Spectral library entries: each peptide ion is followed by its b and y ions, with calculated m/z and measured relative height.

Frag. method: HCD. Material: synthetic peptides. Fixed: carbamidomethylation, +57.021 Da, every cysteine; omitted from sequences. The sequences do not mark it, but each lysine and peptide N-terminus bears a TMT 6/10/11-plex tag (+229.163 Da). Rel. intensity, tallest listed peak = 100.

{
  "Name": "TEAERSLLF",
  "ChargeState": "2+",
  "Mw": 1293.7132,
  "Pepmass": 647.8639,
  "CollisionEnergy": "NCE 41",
  "mz_values": [166.086,279.170,331.218,408.724,452.240,460.260,508.782,531.298,565.324,635.388,660.340,764.430,816.441,835.467,903.473,964.510,1016.557],
  "intensity_values": [26,21,27,63,37,75,29,89,22,47,100,10,7,48,4,25,5],
  "label": ["y1","y2","b1","b5++","b6++","b2","b7++","b3","b8++","y5","b4","y6","b5","y7","b6","y8","b7"]
}

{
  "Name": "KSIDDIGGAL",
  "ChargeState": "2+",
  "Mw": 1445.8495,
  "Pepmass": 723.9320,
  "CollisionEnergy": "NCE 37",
  "mz_values": [132.102,203.139,509.303,565.845,587.428,594.355,622.866,658.385,902.571,1017.598,1130.682],
  "intensity_values": [4,4,100,9,2,17,30,10,1,5,1],
  "label": ["y1","y2","b5++","b6++","b1","b7++","b8++","b9++","b4","b5","b6"]
}

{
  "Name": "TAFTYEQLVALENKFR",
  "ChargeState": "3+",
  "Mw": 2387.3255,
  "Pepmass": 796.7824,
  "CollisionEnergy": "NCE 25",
  "mz_values": [175.119,331.218,397.248,402.255,549.323,650.371,723.935,788.456,793.488,813.434,920.512,922.531,942.477,994.046,1029.565,1070.536,1106.652,1107.614,1595.852],
  "intensity_values": [27,57,100,28,25,39,28,34,28,38,32,47,43,25,58,36,69,74,30],
  "label": ["y1","b1","y4++","b2","b3","b4","y10++","y11++","y4","b5","y13++","y5","b6","y14++","y15++","b7","y7","b15++","b12"]
}

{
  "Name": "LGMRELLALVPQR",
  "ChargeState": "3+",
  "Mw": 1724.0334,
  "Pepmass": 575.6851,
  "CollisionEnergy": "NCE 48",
  "mz_values": [175.119,200.619,303.178,343.254,344.212,400.230,400.276,408.734,465.276,499.299,521.818,531.316,557.336,612.383,613.878,663.412,683.420,687.417,691.900,775.968,796.504,816.460,909.588,929.544,1038.631,1042.628,1113.665,1226.749],
  "intensity_values": [100,3,6,18,22,74,23,17,16,20,36,21,67,19,25,3,33,1,3,2,16,2,7,3,7,7,8,3],
  "label": ["y1","y3++","y2","b1","b4++","y3","b2","b5++","b6++","y4","b7++","b3","b8++","y5","b9++","b10++","y6","b4","y12++","b12++","y7","b5","y8","b6","y9","b7","b8","b9"]
}

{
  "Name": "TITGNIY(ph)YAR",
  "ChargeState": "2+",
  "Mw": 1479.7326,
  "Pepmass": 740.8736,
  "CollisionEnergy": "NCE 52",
  "mz_values": [175.119,246.156,331.218,409.219,444.302,545.350,602.371,652.249,716.414,765.333,829.498,936.398],
  "intensity_values": [100,23,88,12,33,21,37,3,56,2,3,2],
  "label": ["y1","y2","b1","y3","b2","b3","b4","y4","b5","y5","b6","y7"]
}

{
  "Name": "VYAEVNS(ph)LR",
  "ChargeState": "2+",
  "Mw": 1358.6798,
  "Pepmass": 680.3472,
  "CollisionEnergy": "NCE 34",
  "mz_values": [175.119,288.203,329.239,492.302,563.339,668.313,692.382,791.450,905.493],
  "intensity_values": [100,84,89,34,36,5,92,44,27],
  "label": ["y1","y2","b1","b2","b3","y5","b4","b5","b6"]
}

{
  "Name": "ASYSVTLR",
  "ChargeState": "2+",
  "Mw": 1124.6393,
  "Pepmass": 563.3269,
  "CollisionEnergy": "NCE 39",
  "mz_values": [175.119,288.203,301.207,388.239,389.251,488.319,551.303,575.351,638.335,737.403,738.414,825.446,838.451],
  "intensity_values": [100,10,21,25,9,4,36,7,83,28,13,14,16],
  "label": ["y1","y2","b1","b2","y3","y4","b3","y5","b4","b5","y6","y7","b6"]
}